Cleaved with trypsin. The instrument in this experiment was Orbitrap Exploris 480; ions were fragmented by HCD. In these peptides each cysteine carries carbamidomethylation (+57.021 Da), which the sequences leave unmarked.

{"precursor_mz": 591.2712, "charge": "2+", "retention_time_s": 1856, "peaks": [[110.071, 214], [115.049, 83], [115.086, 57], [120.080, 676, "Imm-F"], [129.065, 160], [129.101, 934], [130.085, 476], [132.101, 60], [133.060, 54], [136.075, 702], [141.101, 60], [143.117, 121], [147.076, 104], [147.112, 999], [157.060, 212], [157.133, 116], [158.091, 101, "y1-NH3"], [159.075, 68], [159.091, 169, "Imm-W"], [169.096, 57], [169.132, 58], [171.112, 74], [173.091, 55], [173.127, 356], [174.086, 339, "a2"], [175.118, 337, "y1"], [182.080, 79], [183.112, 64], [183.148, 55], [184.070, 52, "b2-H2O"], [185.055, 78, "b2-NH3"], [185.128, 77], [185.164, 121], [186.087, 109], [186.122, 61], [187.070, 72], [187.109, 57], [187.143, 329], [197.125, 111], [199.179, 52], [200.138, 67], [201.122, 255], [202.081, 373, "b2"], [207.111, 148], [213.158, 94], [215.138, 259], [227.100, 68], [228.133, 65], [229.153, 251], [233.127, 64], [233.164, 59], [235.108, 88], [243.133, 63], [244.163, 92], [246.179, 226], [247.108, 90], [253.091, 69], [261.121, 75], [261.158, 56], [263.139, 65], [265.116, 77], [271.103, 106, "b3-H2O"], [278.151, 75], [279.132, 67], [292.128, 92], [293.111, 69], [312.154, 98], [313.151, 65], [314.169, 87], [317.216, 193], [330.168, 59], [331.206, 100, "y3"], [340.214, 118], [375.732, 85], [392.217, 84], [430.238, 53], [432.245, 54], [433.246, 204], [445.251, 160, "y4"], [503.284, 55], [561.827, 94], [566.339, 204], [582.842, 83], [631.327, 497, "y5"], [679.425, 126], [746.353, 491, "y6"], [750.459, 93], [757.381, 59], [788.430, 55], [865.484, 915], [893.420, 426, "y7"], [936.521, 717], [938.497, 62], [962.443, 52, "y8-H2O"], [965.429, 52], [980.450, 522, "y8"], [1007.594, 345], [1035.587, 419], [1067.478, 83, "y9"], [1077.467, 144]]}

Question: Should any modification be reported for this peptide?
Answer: Negative.

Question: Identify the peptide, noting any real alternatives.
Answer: NSSFDWNGVR, near certain

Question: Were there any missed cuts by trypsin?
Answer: No.

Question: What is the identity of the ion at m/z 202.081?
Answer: The ion observed at m/z 202.081 is b2. It represents the first 2 residues (NS), charge 1+.

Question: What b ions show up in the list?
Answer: b2.

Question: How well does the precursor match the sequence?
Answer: theoretical_mz=591.2703; error=+1.4 ppm.